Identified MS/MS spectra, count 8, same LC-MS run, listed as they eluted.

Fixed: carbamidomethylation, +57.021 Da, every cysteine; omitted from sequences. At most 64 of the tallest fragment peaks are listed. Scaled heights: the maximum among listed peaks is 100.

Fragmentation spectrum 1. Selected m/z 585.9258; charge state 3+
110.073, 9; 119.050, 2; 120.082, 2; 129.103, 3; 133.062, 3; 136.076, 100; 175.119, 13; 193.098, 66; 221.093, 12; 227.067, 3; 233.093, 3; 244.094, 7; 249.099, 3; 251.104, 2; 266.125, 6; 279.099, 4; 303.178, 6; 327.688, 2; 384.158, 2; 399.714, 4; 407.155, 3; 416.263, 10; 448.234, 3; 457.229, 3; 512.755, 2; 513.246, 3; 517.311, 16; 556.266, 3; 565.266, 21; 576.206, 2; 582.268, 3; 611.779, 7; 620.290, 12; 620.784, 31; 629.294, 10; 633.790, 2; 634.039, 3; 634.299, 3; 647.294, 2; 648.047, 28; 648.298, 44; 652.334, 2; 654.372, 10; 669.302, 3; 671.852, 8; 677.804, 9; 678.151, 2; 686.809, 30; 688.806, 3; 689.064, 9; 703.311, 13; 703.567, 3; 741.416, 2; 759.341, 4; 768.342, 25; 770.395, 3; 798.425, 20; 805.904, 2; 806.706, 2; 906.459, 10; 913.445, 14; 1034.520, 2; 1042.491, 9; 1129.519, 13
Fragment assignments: y1 (175.119); y2 (303.178); y3 (416.263); y4 (517.311); y5 (654.372); y5++ (327.688); y7 (798.425); y7++ (399.714); y8 (913.445); y8++ (457.229); y9 (1042.491); y10 (1129.519); y10++ (565.266); y11++ (629.294); y12++ (686.809); y13++ (768.342); b2 (221.093); b3 (384.158); y10-H2O++ (556.266); y11-H2O++ (620.290); y11-NH3++ (620.784); y12-H2O++ (677.804); y13-H2O++ (759.341); a2 (193.098); N(deam)Q internal (244.094); YN(deam)-CO internal (251.104); YN(deam) internal (279.099); YN(deam)Q internal (407.155); immonium H (110.073); immonium Y (136.076)
Shortlist:
1. GYYN(deam)QSEDGSHTLQR	high, 95%
Precursor error: +3.4 ppm; From protein: HLA class I histocompatibility antigen, C alpha chain (HLA-C, P10321); Taxon: Homo sapiens

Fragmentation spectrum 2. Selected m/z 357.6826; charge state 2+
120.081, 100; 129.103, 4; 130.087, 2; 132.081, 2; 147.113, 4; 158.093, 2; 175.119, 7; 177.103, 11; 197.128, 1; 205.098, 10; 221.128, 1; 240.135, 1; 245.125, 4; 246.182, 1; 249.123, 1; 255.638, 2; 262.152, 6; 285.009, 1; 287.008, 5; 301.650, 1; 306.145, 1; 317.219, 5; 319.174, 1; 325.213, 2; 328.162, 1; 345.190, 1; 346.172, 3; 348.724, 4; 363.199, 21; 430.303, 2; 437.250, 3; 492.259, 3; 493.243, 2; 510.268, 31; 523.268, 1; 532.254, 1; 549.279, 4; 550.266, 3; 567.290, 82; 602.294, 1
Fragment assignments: y1 (175.119); y2 (262.152); y3 (363.199); y4 (510.268); y4++ (255.638); y5 (567.290); b2 (205.098); y1-NH3 (158.093); y2-NH3 (245.125); y3-H2O (345.190); y3-NH3 (346.172); y4-H2O (492.259); y4-NH3 (493.243); y5-H2O (549.279); y5-NH3 (550.266); a2 (177.103); FT-CO internal (221.128); FT internal (249.123); GFT internal (306.145); immonium F (120.081)
Shortlist:
1. FGFTSR	very high, 99%
Precursor error: +1.4 ppm; From protein: N-acetylglucosamine-1-phosphotransferase subunits alpha/beta (GNPTAB, Q3T906); Taxon: Homo sapiens

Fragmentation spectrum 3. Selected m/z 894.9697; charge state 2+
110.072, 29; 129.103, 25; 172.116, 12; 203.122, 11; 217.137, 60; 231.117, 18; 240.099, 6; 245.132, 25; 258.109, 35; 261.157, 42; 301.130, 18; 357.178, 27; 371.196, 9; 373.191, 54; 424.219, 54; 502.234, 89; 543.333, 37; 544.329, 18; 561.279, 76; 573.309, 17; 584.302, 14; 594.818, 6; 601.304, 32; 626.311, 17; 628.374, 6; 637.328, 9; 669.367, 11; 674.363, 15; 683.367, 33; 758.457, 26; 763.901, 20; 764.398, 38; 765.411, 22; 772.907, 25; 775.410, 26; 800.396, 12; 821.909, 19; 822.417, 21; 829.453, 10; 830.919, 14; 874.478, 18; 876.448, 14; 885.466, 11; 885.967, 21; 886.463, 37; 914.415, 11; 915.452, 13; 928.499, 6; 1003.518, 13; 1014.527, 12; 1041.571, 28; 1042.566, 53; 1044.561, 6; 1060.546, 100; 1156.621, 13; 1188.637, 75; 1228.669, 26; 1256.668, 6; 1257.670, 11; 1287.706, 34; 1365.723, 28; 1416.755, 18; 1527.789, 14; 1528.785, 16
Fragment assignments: y2 (261.157); y3 (424.219); y4 (561.279); y5 (674.363); y6 (775.410); y7 (874.478); y8 (1003.518); y9 (1060.546); y10 (1188.637); y10++ (594.818); y11 (1287.706); y12 (1416.755); y13++ (772.907); y14++ (829.453); b2 (245.132); b3 (373.191); b4 (502.234); b5 (601.304); b9 (1014.527); b11 (1228.669); b12 (1365.723); b12++ (683.367); b13 (1528.785); y1-H2O (129.103); y13-NH3 (1527.789); y13-H2O++ (763.901); y13-NH3++ (764.398); a2 (217.137); a5 (573.309); prec-H2O++ (885.967); prec-NH3++ (886.463); QE-H2O internal (240.099); QE internal (258.109); HY internal (301.130); QEV internal (357.178); IQE internal (371.196); immonium H (110.072)
Shortlist:
1. MIQEVKGEVTIHYNK	very high, 99%
Precursor error: +0.5 ppm; From protein: PRKCA-binding protein (PICK1, Q9NRD5); Taxon: Homo sapiens

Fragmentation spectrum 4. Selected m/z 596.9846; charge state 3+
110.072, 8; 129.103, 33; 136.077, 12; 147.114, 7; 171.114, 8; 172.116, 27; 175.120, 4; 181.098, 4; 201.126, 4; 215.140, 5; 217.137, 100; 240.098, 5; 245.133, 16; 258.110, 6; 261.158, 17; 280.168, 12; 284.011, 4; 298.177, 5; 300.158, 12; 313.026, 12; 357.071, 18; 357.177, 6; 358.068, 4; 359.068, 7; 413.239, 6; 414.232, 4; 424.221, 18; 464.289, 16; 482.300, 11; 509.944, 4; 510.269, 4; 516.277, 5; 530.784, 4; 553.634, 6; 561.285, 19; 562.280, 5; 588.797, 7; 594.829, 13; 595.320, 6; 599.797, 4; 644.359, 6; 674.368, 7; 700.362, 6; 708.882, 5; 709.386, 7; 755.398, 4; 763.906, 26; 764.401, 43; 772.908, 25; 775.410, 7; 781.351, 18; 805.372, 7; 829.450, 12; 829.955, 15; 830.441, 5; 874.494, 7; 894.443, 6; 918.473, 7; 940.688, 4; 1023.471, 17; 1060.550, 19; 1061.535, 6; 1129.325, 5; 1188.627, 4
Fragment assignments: y1 (147.114); y2 (261.158); y3 (424.221); y4 (561.285); y5 (674.368); y6 (775.410); y7 (874.494); y9 (1060.550); y9++ (530.784); y10 (1188.627); y10++ (594.829); y11++ (644.359); y12++ (708.882); y13++ (772.908); y14++ (829.450); b2 (245.133); y1-H2O (129.103); y12-NH3++ (700.362); y13-H2O++ (763.906); y13-NH3++ (764.401); a2 (217.137); VT internal (201.126); TI internal (215.140); QE-H2O internal (240.098); QE internal (258.110); QEV internal (357.177); immonium H (110.072); immonium Y (136.077); y12++ iso1 (709.386); y14++ iso1 (829.955)
Shortlist:
1. MIQEVKGEVTIHYNK	very high, 99%
Precursor error: +4.4 ppm; From protein: PRKCA-binding protein (PICK1, Q9NRD5); Taxon: Homo sapiens

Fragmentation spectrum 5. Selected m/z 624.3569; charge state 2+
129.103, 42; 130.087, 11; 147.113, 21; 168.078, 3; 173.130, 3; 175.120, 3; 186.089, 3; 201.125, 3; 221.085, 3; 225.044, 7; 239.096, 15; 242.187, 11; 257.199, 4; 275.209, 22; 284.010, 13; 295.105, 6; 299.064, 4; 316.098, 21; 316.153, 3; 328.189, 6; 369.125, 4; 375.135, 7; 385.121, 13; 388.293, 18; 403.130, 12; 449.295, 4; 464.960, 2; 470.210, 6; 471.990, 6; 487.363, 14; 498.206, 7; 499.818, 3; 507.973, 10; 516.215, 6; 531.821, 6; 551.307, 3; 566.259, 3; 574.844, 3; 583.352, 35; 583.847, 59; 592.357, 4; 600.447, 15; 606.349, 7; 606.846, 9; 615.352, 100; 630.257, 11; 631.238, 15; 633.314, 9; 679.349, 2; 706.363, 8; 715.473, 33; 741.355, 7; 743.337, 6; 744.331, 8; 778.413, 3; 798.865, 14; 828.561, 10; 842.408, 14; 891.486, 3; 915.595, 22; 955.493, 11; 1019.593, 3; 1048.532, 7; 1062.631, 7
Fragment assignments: y1 (147.113); y2 (275.209); y3 (388.293); y4 (487.363); y5 (600.447); y6 (715.473); y7 (828.561); y8 (915.595); y9 (1062.631); y9++ (531.821); b2 (186.089); b10++ (551.307); y1-H2O (129.103); y1-NH3 (130.087); y2-H2O (257.199); y8-H2O++ (449.295); y9-CH4SO++ (499.818); b2-H2O (168.078); b3-NH3 (316.098); b4-NH3 (403.130); b5-NH3 (516.215); b6-H2O (630.257); b6-NH3 (631.238); b7-H2O (743.337); b7-NH3 (744.331); b8-H2O (842.408); b9-H2O (955.493); prec-CH4SO++ (592.357); prec-H2O++ (615.352); SL-CO internal (173.130); SL internal (201.125); LK internal (242.187); SLD internal (316.153); DIV internal (328.189)
Shortlist:
1. QGM(ox)SLDIVLKK	very high, 99%
Precursor error: +3.0 ppm; From protein: PRKCA-binding protein (PICK1, Q9NRD5); Taxon: Homo sapiens

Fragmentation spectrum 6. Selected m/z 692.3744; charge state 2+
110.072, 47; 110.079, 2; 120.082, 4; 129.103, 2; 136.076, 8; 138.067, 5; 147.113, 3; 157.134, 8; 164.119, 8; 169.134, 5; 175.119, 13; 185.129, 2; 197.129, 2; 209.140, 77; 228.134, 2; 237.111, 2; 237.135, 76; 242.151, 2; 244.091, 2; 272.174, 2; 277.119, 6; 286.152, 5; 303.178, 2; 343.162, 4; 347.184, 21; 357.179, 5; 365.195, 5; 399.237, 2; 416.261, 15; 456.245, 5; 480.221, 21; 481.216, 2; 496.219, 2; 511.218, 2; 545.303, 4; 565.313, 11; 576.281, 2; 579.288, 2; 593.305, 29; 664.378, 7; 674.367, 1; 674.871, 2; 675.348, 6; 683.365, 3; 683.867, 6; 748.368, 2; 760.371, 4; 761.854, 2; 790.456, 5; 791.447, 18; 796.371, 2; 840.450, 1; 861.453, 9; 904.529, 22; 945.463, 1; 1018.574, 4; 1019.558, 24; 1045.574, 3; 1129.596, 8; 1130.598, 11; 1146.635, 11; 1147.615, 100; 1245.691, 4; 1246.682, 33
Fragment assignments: y1 (175.119); y2 (303.178); y3 (416.261); y4 (545.303); y6 (791.447); y7 (904.529); y8 (1019.558); y9 (1147.615); y10 (1246.682); b2 (237.135); b3 (365.195); b4 (480.221); b5 (593.305); y2-NH3 (286.152); y3-NH3 (399.237); y9-H2O (1129.596); y9-NH3 (1130.598); b3-H2O (347.184); b5-NH3 (576.281); b6-H2O (674.367); b6-NH3 (675.348); a2 (209.140); a5 (565.313); prec-H2O++ (683.365); prec-NH3++ (683.867); VQ internal (228.134); LQ internal (242.151); QD internal (244.091); FQ(deam) internal (277.119); VQD internal (343.162); QDI internal (357.179); VQDI internal (456.245); immonium H (110.072); immonium F (120.082)
Shortlist:
1. HVQDIVFQ(deam)LQR	very high, 99%
Precursor error: +2.6 ppm; From protein: PRKCA-binding protein (PICK1, Q9NRD5); Taxon: Homo sapiens

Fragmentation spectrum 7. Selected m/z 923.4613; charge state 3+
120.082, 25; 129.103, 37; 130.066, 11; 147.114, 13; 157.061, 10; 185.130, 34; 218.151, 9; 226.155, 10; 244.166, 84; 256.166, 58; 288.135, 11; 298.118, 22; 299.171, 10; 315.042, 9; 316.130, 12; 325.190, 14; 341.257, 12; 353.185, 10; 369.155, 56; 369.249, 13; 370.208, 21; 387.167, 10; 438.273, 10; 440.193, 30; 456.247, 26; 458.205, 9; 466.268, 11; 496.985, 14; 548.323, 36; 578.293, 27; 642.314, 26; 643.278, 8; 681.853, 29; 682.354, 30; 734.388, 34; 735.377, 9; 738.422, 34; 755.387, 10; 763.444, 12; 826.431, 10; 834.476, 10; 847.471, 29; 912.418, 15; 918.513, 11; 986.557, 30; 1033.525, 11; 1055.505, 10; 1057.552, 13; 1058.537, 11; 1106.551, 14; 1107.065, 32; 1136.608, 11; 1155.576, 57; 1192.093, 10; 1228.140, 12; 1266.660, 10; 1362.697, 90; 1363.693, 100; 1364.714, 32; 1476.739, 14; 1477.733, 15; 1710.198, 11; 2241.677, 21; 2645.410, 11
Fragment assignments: y1 (147.114); y2 (244.166); y4 (456.247); y6 (642.314); y7 (755.387); y8 (826.431); y10 (1058.537); y11 (1155.576); y11++ (578.293); y21++ (1106.551); b2 (316.130); b3 (387.167); b4 (458.205); y1-H2O (129.103); y2-H2O (226.155); b2-H2O (298.118); b3-H2O (369.155); b4-H2O (440.193); a2 (288.135); immonium F (120.082)
Shortlist:
1. EWAAVFGDGQVKEPVPTMALGEPDPK	high, 90%
Precursor error: +3.4 ppm; From protein: Islet cell autoantigen 1 (ICA1, Q05084); Taxon: Homo sapiens

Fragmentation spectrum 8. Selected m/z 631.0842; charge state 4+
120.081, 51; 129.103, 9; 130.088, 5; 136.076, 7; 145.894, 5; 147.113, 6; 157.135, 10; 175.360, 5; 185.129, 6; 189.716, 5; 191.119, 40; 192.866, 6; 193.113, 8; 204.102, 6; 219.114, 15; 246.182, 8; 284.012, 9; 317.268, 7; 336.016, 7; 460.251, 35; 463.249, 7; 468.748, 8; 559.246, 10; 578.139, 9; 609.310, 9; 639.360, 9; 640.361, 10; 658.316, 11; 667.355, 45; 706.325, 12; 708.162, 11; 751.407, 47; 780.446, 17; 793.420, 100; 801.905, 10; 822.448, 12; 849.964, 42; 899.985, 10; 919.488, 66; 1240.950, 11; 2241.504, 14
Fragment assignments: y1 (147.113); y2 (246.182); y7 (751.407); y8 (822.448); y9 (919.488); y9++ (460.251); y15++ (793.420); y16++ (849.964); b2 (219.114); b15++ (801.905); y1-H2O (129.103); y1-NH3 (130.088); b7-H2O (706.325); a2 (191.119); immonium F (120.081)
Shortlist:
1. AFGDVFSVIGVREPQPAASEAFVK	high, 90%
Precursor error: +2.5 ppm; From protein: PRKCA-binding protein (PICK1, Q9NRD5); Taxon: Homo sapiens

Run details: This sample is of Homo sapiens origin. Enzyme used for proteolysis: trypsin. Ion dissociation was performed by HCD.